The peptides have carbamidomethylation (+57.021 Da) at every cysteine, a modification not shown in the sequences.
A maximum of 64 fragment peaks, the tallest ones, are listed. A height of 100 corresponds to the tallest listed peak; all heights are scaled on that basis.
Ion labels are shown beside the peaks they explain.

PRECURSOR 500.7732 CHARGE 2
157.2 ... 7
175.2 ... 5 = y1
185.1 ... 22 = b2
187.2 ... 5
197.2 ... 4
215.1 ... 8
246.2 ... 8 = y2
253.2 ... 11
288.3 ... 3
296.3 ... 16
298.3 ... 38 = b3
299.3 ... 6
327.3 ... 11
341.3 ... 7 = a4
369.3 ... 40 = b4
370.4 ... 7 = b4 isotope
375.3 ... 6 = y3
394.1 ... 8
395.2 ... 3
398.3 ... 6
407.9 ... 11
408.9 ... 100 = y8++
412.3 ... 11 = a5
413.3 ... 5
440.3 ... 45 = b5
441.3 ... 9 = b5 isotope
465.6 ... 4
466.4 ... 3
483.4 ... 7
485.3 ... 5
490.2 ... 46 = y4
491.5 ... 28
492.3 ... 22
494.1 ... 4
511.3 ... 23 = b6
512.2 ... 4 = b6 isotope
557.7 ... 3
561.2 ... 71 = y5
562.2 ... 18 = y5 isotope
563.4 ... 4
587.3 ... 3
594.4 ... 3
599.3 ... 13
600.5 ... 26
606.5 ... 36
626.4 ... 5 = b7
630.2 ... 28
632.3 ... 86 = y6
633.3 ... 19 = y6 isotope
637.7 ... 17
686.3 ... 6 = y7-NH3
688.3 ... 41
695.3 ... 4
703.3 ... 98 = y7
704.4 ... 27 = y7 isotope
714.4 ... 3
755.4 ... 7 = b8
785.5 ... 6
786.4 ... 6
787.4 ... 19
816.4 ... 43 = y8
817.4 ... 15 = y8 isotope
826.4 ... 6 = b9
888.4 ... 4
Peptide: ALIAAADEAR, secure
Precursor mass error: -3.1 ppm | Intensity explained: 66% | Bond coverage: 8 of 9 | Measured neutral mass: 999.532 Da | Stretches of unproven order: A1-L2

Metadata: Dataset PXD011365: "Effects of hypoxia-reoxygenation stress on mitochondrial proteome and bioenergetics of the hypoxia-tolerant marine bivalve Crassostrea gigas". Species of origin: Magallana gigas. Gill mitochondria isolated; total proteins separated by 1D PAGE and in-gel trypsin digested (LTQ Orbitrap Classic), or phosphoproteins enriched with Pro-Q Diamond, short 1D PAGE cleanup, in-gel digestion, StageTips; C18 nanoLC, data-dependent CID MS/MS on LTQ Orbitrap Velos. The sample: material: gill mitochondria; extract: phosphoprotein-enriched mitochondrial proteins. Proteolytic enzyme: trypsin. The fragment scans are low resolution (about ±0.5 m/z).